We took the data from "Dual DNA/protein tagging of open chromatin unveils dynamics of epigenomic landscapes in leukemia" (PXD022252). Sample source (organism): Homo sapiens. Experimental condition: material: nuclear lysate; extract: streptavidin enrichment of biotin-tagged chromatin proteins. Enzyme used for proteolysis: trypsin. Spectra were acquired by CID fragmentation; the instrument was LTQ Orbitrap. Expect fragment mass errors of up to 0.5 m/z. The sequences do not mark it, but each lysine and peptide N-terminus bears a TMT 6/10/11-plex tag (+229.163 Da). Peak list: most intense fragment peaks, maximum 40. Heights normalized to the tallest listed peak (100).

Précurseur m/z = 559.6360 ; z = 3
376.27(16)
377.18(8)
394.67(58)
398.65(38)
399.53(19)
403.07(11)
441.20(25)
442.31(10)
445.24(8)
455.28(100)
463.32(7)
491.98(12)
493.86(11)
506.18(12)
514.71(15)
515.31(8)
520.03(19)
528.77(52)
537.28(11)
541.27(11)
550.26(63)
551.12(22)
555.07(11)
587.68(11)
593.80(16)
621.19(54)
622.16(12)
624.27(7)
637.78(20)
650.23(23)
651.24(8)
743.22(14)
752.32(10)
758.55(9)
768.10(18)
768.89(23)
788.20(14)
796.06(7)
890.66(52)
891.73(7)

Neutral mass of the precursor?
1675.886 Da, from (m/z − 1.00728) × 3.

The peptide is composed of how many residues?
Length: 13 residues.

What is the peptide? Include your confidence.
HGSGLDLFAFIDR, firm

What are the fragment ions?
{"455.28": "b7^2", "550.26": "y4", "621.19": "y5", "528.77": "b8^2", "398.65": "b6^2", "441.20": "y7^2", "551.12": "y4 13C", "637.78": "b10^2", "622.16": "y5 13C", "403.07": "y3", "752.32": "b12^2"}